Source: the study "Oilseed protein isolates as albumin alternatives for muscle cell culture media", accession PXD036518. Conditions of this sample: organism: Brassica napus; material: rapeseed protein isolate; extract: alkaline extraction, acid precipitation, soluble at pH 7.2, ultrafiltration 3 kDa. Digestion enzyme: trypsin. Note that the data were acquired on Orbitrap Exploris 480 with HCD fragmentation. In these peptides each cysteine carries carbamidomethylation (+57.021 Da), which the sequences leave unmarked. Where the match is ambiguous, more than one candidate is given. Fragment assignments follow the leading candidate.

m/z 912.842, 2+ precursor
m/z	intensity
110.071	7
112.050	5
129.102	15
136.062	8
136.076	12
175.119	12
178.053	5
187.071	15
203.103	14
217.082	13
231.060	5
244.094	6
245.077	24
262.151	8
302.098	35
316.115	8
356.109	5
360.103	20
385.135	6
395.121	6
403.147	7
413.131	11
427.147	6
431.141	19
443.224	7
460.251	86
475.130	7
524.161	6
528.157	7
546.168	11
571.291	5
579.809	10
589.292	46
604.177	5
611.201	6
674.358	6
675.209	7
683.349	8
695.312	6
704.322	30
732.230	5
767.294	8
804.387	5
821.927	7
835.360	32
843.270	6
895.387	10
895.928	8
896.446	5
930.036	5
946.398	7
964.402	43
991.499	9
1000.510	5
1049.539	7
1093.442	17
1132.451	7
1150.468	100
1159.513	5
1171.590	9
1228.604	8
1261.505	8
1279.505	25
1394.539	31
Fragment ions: 175.119 (y1 +R); 262.151 (y2 +S); 460.251 (y4 +PT); 589.292 (y5 +E); 704.322 (y6 +D); 835.360 (y7 +M); 964.402 (y8 +E); 1093.442 (y9 +E); 1150.468 (y10 +G); 1279.505 (y11 +E); 1394.539 (y12 +D); 187.071 (b2 +AD); 302.098 (b3 +D); 431.141 (b4 +E); 546.168 (b5 +D); 675.209 (b6 +E); 732.230 (b7 +G); 443.224 (y4-17); 946.398 (y8-18); 1132.451 (y10-18); 1261.505 (y11-18); 413.131 (b4-18); 528.157 (b5-18); 843.270 (b8-18); 403.147 (a4); 217.082 (internal DE-28); 231.060 (internal DD); 245.077 (internal DE); 316.115 (internal EGE); 360.103 (internal DDE); 475.130 (internal DDED)
Likeliest peptide: ADDEDEGEEMDEPTSR, 99%
Modifications: none; Molecular formula: C69H105N19O37S; Share of listed intensity explained: 73%; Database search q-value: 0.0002; Observed mass: 1823.669 Da; Residues whose order the peaks leave open: A1-D2, P13-T14